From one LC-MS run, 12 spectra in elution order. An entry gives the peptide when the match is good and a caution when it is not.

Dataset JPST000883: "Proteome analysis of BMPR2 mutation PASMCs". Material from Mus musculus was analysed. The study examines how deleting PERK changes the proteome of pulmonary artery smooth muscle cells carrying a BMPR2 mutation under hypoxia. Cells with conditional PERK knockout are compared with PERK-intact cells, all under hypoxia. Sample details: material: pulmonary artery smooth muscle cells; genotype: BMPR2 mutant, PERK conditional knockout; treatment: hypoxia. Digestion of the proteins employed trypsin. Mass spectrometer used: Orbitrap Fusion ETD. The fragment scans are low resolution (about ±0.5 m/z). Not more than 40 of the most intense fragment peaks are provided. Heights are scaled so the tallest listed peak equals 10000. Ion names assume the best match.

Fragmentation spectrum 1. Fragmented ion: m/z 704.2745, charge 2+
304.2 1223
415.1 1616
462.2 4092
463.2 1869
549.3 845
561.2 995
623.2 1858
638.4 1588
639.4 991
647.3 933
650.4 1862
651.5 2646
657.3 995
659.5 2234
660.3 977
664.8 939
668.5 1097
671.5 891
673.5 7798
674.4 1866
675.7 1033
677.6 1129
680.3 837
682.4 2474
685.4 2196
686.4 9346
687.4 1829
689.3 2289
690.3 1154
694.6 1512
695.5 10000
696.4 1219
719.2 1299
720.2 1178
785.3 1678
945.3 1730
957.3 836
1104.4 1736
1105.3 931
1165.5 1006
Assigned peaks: none
Sequences that fit: no reliable match

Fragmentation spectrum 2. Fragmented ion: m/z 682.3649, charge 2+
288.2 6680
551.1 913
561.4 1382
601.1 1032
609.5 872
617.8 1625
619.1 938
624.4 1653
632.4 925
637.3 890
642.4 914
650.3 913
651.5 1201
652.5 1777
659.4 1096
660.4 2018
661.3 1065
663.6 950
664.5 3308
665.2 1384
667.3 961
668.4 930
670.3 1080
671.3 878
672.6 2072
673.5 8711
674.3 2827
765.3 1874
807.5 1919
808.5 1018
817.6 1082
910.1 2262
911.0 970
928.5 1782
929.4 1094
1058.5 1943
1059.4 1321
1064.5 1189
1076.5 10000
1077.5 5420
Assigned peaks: none
Sequences that fit: no reliable match

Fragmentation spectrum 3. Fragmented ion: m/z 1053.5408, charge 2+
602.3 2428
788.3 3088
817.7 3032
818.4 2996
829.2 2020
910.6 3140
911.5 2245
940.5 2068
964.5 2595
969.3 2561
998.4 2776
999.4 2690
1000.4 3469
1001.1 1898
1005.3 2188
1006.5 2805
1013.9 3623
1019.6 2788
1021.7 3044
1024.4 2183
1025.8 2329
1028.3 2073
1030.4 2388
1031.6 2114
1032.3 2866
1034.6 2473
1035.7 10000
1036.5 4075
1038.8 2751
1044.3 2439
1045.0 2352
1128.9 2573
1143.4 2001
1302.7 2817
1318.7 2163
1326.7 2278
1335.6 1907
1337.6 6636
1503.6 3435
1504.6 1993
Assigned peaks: none
Sequences that fit: unassigned

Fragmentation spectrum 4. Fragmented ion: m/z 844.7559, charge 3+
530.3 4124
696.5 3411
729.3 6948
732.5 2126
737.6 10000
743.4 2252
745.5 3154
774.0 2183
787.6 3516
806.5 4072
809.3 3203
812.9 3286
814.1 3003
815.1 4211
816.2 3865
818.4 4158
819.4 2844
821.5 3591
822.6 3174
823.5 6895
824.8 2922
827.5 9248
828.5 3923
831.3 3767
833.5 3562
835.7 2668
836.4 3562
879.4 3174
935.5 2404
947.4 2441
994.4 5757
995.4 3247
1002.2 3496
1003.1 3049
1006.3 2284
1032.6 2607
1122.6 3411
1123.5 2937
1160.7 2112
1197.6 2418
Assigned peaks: none
Sequences that fit: no reliable match

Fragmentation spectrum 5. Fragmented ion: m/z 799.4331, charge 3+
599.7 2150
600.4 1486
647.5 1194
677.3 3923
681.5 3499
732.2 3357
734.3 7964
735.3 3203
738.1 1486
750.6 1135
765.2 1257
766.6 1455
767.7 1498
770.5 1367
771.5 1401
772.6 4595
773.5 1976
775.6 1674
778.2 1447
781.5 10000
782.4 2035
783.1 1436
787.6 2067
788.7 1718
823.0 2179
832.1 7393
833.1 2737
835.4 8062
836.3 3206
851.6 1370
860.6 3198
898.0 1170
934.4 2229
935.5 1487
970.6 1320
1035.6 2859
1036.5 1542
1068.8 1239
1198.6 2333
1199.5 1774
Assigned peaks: none
Sequences that fit: unidentified

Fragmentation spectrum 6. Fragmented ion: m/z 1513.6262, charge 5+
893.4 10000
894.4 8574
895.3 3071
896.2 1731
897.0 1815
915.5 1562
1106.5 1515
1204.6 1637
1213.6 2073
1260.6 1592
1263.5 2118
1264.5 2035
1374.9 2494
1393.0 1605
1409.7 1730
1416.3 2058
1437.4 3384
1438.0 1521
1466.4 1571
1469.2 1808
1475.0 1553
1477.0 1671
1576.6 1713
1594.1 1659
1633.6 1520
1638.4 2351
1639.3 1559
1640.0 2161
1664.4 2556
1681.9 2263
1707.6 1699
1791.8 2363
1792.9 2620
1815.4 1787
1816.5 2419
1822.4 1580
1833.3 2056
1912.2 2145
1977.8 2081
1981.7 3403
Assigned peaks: none
Sequences that fit: unknown

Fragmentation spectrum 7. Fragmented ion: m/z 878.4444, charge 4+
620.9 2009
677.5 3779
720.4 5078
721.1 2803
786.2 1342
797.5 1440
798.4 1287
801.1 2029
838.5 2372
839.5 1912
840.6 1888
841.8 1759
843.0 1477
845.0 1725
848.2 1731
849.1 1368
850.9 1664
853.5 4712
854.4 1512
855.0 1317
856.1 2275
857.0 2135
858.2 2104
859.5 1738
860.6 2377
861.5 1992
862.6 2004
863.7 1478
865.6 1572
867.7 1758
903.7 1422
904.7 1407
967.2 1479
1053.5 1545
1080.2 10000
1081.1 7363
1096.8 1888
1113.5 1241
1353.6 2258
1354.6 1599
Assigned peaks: none
Sequences that fit: no confident match

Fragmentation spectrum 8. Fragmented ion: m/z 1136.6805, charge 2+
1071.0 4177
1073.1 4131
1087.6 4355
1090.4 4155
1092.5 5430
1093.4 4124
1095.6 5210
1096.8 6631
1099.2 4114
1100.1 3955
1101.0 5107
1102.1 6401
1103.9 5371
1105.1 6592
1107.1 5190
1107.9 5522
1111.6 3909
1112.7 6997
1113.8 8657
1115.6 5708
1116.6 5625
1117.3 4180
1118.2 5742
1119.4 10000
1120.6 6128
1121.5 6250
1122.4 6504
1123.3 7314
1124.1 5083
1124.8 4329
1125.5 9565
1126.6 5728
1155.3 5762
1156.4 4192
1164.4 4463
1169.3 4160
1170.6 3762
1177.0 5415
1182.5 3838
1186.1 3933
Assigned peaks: none
Sequences that fit: unidentified

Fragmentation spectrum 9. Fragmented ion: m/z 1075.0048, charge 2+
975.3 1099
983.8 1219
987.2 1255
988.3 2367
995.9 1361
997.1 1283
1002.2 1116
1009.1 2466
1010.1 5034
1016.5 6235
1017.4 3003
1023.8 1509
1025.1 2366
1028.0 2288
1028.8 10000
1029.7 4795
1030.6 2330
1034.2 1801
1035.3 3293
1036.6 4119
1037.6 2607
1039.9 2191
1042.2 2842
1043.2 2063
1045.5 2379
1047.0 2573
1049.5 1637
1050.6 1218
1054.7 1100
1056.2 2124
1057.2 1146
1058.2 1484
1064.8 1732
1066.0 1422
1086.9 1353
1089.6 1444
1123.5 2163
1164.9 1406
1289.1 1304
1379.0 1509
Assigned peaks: none
Sequences that fit: no reliable match

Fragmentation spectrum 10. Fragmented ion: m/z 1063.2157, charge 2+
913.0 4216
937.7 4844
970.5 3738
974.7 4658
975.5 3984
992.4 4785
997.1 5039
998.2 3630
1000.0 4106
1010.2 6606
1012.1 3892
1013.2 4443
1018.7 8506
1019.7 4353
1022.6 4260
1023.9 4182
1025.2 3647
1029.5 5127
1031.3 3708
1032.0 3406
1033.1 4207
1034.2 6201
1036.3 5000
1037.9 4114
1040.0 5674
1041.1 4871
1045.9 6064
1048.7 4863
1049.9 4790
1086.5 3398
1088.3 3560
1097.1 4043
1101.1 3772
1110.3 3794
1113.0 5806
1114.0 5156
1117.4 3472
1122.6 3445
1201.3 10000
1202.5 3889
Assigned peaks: none
Sequences that fit: unidentified

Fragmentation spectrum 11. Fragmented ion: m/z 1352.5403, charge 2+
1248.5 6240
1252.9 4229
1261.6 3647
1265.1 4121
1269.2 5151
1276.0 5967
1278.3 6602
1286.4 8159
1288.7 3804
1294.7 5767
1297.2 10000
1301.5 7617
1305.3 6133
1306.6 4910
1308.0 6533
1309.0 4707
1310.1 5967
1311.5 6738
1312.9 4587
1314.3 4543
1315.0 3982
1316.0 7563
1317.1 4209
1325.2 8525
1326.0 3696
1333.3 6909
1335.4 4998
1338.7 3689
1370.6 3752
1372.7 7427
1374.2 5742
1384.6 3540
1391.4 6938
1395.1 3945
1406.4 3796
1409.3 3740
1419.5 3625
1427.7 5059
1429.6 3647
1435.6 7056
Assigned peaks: none
Sequences that fit: unknown

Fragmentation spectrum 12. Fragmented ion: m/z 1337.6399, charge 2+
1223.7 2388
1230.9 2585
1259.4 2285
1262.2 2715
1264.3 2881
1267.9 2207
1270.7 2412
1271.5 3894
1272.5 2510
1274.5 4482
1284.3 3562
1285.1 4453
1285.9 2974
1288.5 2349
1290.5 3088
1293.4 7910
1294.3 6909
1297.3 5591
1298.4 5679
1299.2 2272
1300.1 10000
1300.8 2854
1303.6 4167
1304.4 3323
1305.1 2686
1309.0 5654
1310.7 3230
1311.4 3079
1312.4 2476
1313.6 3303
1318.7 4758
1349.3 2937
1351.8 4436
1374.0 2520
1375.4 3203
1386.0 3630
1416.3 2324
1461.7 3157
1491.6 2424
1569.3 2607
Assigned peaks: none
Sequences that fit: unknown